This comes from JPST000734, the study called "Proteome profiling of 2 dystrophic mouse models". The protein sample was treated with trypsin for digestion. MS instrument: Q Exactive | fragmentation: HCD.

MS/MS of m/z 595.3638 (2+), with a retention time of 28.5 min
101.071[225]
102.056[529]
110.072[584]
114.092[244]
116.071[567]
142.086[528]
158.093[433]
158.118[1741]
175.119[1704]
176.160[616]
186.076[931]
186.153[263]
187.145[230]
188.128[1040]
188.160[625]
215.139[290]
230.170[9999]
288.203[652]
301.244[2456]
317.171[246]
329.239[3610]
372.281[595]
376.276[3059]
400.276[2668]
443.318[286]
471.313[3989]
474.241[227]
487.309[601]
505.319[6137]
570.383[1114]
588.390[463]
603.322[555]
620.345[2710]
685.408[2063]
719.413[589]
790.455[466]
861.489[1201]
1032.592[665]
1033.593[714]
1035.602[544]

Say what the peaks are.
376.276 -> y1 +K[+229.1629] | 505.319 -> y2 +E | 620.345 -> y3 +N[+0.9840] | 719.413 -> y4 +V | 790.455 -> y5 +A | 861.489 -> y6 +A | 329.239 -> b1 +[+229.1629]-V | 400.276 -> b2 +A | 471.313 -> b3 +A | 570.383 -> b4 +V | 685.408 -> b5 +N[+0.9840] | 487.309 -> y2-H2O | 603.322 -> y3-NH3 | 301.244 -> a1 | 372.281 -> a2 | 443.318 -> a3 | 102.056 -> Imm-E | 230.170 -> whole tag

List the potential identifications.
  [+229.1629]-VAAVN[+0.9840]EK[+229.1629]: firm, 99%